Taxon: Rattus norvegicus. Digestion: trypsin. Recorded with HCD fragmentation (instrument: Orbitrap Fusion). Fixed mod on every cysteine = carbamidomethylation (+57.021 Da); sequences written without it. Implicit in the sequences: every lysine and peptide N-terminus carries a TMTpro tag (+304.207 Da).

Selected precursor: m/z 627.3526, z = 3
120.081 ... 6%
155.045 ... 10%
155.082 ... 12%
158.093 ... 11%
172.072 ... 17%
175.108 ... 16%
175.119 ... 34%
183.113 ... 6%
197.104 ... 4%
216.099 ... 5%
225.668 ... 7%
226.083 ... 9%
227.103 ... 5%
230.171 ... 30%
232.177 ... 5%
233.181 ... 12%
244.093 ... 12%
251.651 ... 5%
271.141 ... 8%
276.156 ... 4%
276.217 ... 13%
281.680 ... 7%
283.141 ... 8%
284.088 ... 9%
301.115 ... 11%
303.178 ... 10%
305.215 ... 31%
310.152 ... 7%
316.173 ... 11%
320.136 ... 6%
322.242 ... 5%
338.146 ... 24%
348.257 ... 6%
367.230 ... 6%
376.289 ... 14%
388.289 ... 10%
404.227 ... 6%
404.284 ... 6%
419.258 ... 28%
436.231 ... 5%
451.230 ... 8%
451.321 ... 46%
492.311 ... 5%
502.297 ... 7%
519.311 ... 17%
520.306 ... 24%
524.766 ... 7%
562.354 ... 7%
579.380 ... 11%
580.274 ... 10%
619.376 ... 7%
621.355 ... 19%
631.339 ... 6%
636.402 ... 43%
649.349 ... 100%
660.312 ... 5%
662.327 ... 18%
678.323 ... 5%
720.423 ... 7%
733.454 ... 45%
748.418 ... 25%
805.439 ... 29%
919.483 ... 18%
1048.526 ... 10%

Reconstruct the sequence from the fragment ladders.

The neutral mass of the precursor (m/z 627.3526, 3+) is 1879.036 Da.

For the y series, read from the C-terminus and start from water plus a proton (19.018):
y1 451.321: +432.303 = K(+304.21)
y2 579.380: +128.059 = Q
y3 636.402: +57.022 = G
y4 733.454: +97.052 = P
MH+ minus the last y ion: 1146.59 = a gap of unknown composition

Take a proton (1.007) as the start and read the b series from the N-terminus:
b1 419.258: +418.251 = N with the terminal +304.21
b2 520.306: +101.048 = T
b3 649.349: +129.043 = E
b4 748.418: +99.069 = V
b5 805.439: +57.021 = G
b6 919.483: +114.044 = N
b7 1048.526: +129.043 = E

Joining the ladders at b 1048.526 and y 733.454: 99.07 = V

Matched to NTEVGNEVPGQK, 1879.030 Da calc.

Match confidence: 99%
Explained peaks:
649.349 b3
451.321 y1
733.454 y4
636.402 y3
305.215 whole tag
805.439 b5
419.258 b1
748.418 b4
520.306 b2
621.355 precursor-18^3
919.483 b6
172.072 internal-GN
155.082 internal-PG
244.093 internal-NE
301.115 internal-GNE
579.380 y2
1048.526 b7
226.083 internal-NE-18
271.141 internal-VGN
283.141 internal-PGQ
720.423 a4
502.297 b2-18
562.354 y2-17
619.376 y3-17
281.680 y2-17^2
367.230 y4^2
631.339 b3-18
492.311 a2
216.099 internal-NE-28